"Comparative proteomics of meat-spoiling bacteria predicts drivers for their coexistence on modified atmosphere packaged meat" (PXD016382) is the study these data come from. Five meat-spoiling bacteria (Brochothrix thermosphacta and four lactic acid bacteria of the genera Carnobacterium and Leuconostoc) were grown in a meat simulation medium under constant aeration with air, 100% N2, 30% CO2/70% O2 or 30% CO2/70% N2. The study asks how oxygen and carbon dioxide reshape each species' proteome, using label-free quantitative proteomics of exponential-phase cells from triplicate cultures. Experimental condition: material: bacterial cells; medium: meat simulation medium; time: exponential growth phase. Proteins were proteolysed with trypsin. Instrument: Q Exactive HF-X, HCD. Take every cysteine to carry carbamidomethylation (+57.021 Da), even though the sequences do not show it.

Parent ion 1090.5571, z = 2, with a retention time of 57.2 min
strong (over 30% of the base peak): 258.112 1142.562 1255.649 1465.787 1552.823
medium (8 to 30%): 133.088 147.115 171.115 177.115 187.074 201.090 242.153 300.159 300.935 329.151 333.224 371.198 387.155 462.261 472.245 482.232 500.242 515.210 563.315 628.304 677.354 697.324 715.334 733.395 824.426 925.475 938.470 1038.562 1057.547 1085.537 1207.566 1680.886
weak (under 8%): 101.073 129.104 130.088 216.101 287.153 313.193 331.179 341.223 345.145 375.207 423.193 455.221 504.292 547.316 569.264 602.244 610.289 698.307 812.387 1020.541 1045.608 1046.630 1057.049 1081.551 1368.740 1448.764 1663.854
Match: IGEAEQSPILGFNFNTESVK [99%]
Modifications: none; Backbone bonds with an ion: 16 of 19; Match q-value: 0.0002; Protein match: ABC transporter substrate-binding protein (RAK27_07270, A0AAW9K511); Organism: Carnobacterium maltaromaticum; Measured neutral mass: 2179.100 Da
Peaks accounted for: 101.073 is imm(Q), 129.104 is y1-H2O, 130.088 is y1-NH3, 147.115 is y1, 171.115 is b2, 187.074 is int. GE, 201.090 is int. EA, 216.101 is int. QS, 258.112 is int. EQ, 300.159 is b3, 329.151 is int. AEQ, 345.145 is int. EQS, 371.198 is b4, 387.155 is int. GEAE, 462.261 is y4, 472.245 is a5, 482.232 is b5-H2O, 500.242 is b5, 563.315 is y5, 610.289 is b6-H2O, 628.304 is b6, 677.354 is y6, 697.324 is b7-H2O, 698.307 is b7-NH3, 715.334 is b7, 733.395 is y13(2+), 812.387 is b8, 824.426 is y7, 925.475 is b9, 938.470 is y8, 1020.541 is b10-H2O, 1038.562 is b10, 1081.551 is prec-H2O(2+), 1085.537 is y9, 1142.562 is y10, 1255.649 is y11, 1368.740 is y12, 1448.764 is y13-NH3, 1465.787 is y13, 1552.823 is y14, 1663.854 is y15-NH3, 1680.886 is y15